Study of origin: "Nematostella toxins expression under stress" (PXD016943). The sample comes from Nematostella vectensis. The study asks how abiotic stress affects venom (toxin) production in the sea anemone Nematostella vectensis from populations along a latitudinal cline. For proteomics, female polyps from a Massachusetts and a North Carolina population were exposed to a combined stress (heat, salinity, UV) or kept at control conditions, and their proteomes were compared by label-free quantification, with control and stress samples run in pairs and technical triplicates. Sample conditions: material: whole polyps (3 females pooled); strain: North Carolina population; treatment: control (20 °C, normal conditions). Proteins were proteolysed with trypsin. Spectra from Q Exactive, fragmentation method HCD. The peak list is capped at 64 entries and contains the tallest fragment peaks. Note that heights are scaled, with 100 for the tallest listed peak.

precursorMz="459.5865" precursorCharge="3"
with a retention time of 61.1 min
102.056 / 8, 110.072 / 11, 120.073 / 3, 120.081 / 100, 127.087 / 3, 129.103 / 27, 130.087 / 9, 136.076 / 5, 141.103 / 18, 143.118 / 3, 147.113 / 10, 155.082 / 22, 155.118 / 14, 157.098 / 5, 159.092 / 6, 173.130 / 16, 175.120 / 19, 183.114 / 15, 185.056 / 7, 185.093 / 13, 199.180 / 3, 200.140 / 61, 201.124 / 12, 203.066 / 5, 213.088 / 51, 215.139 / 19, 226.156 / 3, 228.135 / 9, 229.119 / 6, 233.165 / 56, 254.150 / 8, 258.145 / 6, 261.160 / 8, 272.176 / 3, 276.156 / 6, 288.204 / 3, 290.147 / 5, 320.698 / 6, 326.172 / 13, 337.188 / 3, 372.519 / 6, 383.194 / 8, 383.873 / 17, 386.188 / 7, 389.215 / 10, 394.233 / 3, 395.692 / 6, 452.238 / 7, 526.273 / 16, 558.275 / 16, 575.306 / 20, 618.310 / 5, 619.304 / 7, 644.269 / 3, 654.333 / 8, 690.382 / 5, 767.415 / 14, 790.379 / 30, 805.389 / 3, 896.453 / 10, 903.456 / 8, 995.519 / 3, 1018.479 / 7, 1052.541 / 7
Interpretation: NLPGVELQHVDR - very strong
Modifications: none; Molecular formula: C59H97N19O19; Monoisotopic mass: 1375.7208 Da; Precursor error: +12.2 ppm; Matched intensity: 28%; Bond coverage: 10 of 11; Protein match: Large ribosomal subunit protein uL4 C-terminal domain-containing protein (NEMVEDRAFT_v1g237610, A7SZ61); Observed mass: 1375.738 Da
Assigned peaks:
- Imm-E, 102.056
- Imm-H, 110.072
- y1, 175.120
- a2, 200.140
- b2, 228.135
- PGV internal, 254.150
- y2, 290.147
- PGVE internal, 383.194
- y10+++, 383.873
- y3, 389.215
- y4, 526.273
- y10++, 575.306
- y5, 654.333
- y6, 767.415
- y7, 896.453
- y8, 995.519
- y9, 1052.541